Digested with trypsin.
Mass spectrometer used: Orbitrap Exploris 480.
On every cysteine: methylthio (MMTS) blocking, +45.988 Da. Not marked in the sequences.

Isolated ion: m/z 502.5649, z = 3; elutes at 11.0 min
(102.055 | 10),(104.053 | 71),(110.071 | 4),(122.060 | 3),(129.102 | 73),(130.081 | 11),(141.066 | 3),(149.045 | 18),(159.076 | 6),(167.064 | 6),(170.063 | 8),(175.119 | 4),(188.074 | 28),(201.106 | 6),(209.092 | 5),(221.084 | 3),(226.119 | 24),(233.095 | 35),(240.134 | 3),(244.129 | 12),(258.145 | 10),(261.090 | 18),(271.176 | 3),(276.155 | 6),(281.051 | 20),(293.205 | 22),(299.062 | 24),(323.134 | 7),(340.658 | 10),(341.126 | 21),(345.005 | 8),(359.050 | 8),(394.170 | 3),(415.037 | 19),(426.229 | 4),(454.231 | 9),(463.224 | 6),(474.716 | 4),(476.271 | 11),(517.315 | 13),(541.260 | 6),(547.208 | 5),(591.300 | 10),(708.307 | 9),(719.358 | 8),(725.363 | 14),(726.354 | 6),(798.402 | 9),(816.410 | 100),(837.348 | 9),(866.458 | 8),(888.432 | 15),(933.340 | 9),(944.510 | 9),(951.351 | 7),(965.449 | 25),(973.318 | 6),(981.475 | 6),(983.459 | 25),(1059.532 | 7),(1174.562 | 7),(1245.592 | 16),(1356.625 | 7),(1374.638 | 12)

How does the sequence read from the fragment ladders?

At charge 3+, a precursor m/z of 502.5649 gives a neutral mass of 1504.673 Da.

y series | from C-terminus | start H2O + H+ (19.018):
y2 276.155: +257.137 = a gap (could be E + K, or R + T, in either order)
y4 476.271: +200.116 = a gap (could be L/I + S, or T + V, in either order)
y5 591.300: +115.029 = D
y6 719.358: +128.058 = Q
y7 816.410: +97.052 = P
y8 944.510: +128.100 = K
y9 1059.532: +115.022 = D
y10 1174.562: +115.030 = D
y11 1245.592: +71.030 = A
y12 1374.638: +129.046 = E
Mass difference, last y ion to MH+: 131.04 = M

Together the steps give MEADDKPQD{200.116}{257.137}, with each open stretch written as its mass.

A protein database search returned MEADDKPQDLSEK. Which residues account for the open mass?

LS accounts for the 200.116 gap (calc. 200.116).
EK accounts for the 257.137 gap (calc. 257.138).
Calculated mass 1504.672 Da; observed 1504.673 Da.

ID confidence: almost certain
Assigned peaks: imm E at 102.055 | imm M at 104.053 | y1-H2O at 129.102 | a2 at 233.095 | y2-H2O at 258.145 | b2 at 261.090 | y2 at 276.155 | b7++ at 394.170 | internal-PQDL at 454.231 | y4 at 476.271 | internal-PQDLS at 541.260 | y5 at 591.300 | y6 at 719.358 | y7-H2O at 798.402 | y7 at 816.410 | y8 at 944.510 | y9 at 1059.532 | y10 at 1174.562 | y11 at 1245.592 | y12-H2O at 1356.625 | y12 at 1374.638